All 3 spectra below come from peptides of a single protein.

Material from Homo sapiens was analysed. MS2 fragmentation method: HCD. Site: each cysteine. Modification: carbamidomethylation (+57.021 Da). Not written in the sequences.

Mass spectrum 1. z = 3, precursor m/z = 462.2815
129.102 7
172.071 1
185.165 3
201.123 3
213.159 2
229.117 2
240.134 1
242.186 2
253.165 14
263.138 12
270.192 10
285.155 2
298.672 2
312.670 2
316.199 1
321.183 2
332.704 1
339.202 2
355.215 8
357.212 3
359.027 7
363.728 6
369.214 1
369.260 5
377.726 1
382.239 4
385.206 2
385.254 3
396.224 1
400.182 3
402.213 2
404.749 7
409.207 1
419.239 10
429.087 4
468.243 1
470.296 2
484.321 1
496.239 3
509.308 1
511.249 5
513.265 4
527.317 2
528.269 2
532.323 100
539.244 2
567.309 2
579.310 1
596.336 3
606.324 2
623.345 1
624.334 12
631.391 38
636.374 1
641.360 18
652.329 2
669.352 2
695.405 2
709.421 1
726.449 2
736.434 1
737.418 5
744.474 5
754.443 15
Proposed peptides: {"LKDLGNLVLRPF": "confident"}
Fragment annotation: y4 = 532.323, y5 = 631.391, b6 = 641.360, b7 = 754.443, b6-NH3 = 624.334, y2 = 263.138, int(LR) = 270.192, y3 = 419.239, b7-NH3 = 737.418, y6 = 744.474, int(VLR) = 369.260, int(LV-CO) = 185.165, b3 = 357.212, int(DLGN) = 400.182, int(DL-CO) = 201.123, b5 = 527.317, b3-H2O = 339.202, int(DL) = 229.117, int(LGN) = 285.155, b6-NH3 2+ = 312.670, a7 = 726.449, b2 = 242.186, b4 = 470.296, y3-NH3 = 402.213, b6 2+ = 321.183, int(LV) = 213.159, b7 2+ = 377.726, int(GN) = 172.071, b5-H2O = 509.308, y11 2+ = 636.374, b6-H2O = 623.345, b7-H2O = 736.434, b7-NH3 2+ = 369.214, y5 2+ = 316.199

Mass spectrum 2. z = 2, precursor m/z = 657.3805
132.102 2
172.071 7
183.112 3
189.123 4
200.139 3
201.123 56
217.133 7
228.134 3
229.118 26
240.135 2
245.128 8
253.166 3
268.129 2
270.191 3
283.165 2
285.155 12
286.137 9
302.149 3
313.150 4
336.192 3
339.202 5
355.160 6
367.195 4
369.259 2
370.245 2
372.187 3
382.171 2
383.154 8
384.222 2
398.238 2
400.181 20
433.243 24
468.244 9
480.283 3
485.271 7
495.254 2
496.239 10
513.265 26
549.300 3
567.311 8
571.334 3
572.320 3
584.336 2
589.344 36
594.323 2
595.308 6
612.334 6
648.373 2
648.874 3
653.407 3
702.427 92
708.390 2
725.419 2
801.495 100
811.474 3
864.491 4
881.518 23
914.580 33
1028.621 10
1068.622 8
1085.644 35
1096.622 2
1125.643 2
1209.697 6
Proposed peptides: {"DLGNLVLRPFGL": "confident"}
Fragment annotation: y7 = 801.495, y6 = 702.427, a2 = 201.123, y5 = 589.344, y10 = 1085.644, y8 = 914.580, b2 = 229.118, b5 = 513.265, y4 = 433.243, b8 = 881.518, b4 = 400.181, int(LGN) = 285.155, b5-NH3 = 496.239, y9 = 1028.621, b3 = 286.137, int(PF) = 245.128, b4-NH3 = 383.154, y10-NH3 = 1068.622, int(GN) = 172.071, int(PF-CO) = 217.133, a5 = 485.271, b6 = 612.334, b6-NH3 = 595.308, y2 = 189.123, b8-NH3 = 864.491, y3 = 336.192, int(NL-CO) = 200.139, int(PFG) = 302.149, int(LR) = 270.191, parent-NH3 2+ = 648.874, a4 = 372.187, int(NL) = 228.134, y5-NH3 = 572.320, b3-H2O = 268.129, b7-NH3 = 708.390, b4-H2O = 382.171, int(LGNL) = 398.238, int(GNLV) = 384.222, int(VLR) = 369.259, b6-H2O = 594.323, b5-H2O = 495.254, b10 = 1125.643, a6 = 584.336, b7 = 725.419, parent-H2O 2+ = 648.373, y1 = 132.102

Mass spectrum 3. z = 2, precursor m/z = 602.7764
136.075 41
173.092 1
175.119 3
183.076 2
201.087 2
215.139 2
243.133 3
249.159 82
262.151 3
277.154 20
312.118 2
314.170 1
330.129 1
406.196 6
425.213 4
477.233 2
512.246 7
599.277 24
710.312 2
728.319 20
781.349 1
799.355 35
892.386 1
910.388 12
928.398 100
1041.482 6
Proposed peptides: {"YIEAESSYSR": "confident"}
Fragment annotation: y8 = 928.398, a2 = 249.159, Y immonium = 136.075, y7 = 799.355, y5 = 599.277, y6 = 728.319, b2 = 277.154, y8-H2O = 910.388, y4 = 512.246, y9 = 1041.482, b3 = 406.196, y3 = 425.213, int(IE) = 243.133, y2 = 262.151, y1 = 175.119, y6-H2O = 710.312, int(EA) = 201.087, int(EAE-H2O) = 312.118, b4 = 477.233, int(IE-CO) = 215.139, int(EA-H2O) = 183.076, int(IEA) = 314.170, int(EAE) = 330.129, int(EA-CO) = 173.092, y7-H2O = 781.349

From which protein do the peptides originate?
Tetratricopeptide repeat protein 1 (TTC1, Q99614).

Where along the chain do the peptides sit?
YIEAESSYSR (132-141), LKDLGNLVLRPF (251-262), DLGNLVLRPFGL (253-264).

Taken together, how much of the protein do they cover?
24 of the 292 residues, or 8%.